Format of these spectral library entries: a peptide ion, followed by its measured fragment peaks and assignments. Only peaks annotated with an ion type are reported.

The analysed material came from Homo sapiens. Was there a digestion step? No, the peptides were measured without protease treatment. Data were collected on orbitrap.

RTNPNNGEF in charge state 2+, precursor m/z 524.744
84.0448(13) Imm-E-H2O
87.0559(6) Imm-N
102.0553(29) Imm-E
112.0875(5) Imm-R-NH3
120.0809(95) Imm-F
166.0861(100) y1
258.1574(6) b2
277.1179(15) y2-H2O
340.6622(8) b6-NH3++
344.2049(11) a3
349.1731(9) b6++
372.1990(73) b3
583.2969(34) b5
669.3464(6) a6
697.3380(27) b6
726.3662(8) a7
737.3391(33) b7-NH3
754.3557(86) b7
866.3756(15) b8-NH3
883.4009(81) b8
How sure: 99%

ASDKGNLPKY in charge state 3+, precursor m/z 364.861
84.0813(62) Imm-K-NH3
86.0970(100) Imm-L/I
131.0816(19) a2
136.0757(38) Imm-Y
159.0758(12) b2
182.0817(17) y1
204.1185(3) y3++
310.1750(18) y2
359.1796(10) prec-NH3+++
388.1826(2) SDKG internal
401.7262(3) y7-NH3++
407.2286(47) y3
410.2383(7) y7++
413.2495(6) KGNL internal
459.2242(3) b5
502.7469(9) y9-NH3++
511.2645(14) y9++
573.2615(18) b6
691.3795(20) y6
819.4628(7) y7
934.4877(5) y8
How sure: 99%

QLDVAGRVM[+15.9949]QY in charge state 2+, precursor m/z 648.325
101.0708(16) a1
129.0651(2) AG internal
136.0753(25) Imm-Y
182.0814(19) y1
214.1548(50) a2
224.1390(20) b2-H2O
225.1220(15) b2-NH3
242.1498(14) b2
276.1030(4) M[+15.9949]Q internal
292.1286(13) y2-H2O
293.1128(14) y2-NH3
310.1412(7) y2
339.1656(23) b3-H2O
340.1495(26) b3-NH3
357.1787(17) b3
438.2337(10) b4-H2O
439.2198(9) b4-NH3
457.1747(4) y3
484.7498(3) b9-H2O++
509.2686(3) b5-H2O
510.2574(4) b5-NH3
531.2717(3) RVM[+15.9949]Q internal
549.2793(3) b10-NH3++
639.8138(7) prec-NH3++
705.3689(39) y6-CH4SO
723.3746(13) b7-NH3
752.3305(4) y6-NH3
769.3676(50) y6
776.4031(73) y7-CH4SO
823.3847(11) y7-NH3
839.4609(4) b8
840.4006(100) y7
875.4727(31) y8-CH4SO
939.4708(28) y8
969.4821(13) b9-NH3
986.4938(7) b9
990.4974(88) y9-CH4SO
1054.4965(88) y9
1096.5477(10) b10-H2O
1103.5852(4) y10-CH4SO
How sure: 99%

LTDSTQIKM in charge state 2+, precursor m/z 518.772
74.0608(6) Imm-T
84.0450(6) Imm-Q-NH3
84.0814(12) Imm-K-NH3
86.0968(100) Imm-L/I
104.0534(4) Imm-M
150.0584(3) y1
187.1440(26) a2
197.1278(4) b2-H2O
215.1392(13) b2
278.1530(10) y2
312.1547(4) b3-H2O
391.2376(4) y3
432.1732(10) DSTQ internal
628.2892(2) b6-H2O
646.3018(3) b6
707.3788(8) y6
741.3732(7) b7-H2O
822.4013(30) y7
923.4518(17) y8
How sure: 99%

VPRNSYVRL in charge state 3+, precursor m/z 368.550
86.0971(21) Imm-L/I
136.0754(11) Imm-Y
254.1626(2) PR internal
271.1762(2) y2-NH3
288.2037(1) y2
335.5256(2) y8+++
387.2705(6) y3
455.2363(2) PRNS internal
550.3289(3) y4
618.2987(3) PRNSY internal
717.3692(2) b6
734.3906(1) y6-NH3
751.4048(4) y6
890.4876(1) y7-NH3
907.5145(4) y7
987.5382(9) y8-NH3
1004.5602(100) y8
How sure: 99%

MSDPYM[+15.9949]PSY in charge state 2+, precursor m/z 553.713
104.0531(18) Imm-M
136.0757(100) Imm-Y
182.0813(93) y1
269.1124(8) y2
366.1657(16) y3
594.2194(4) b5
How sure: 95%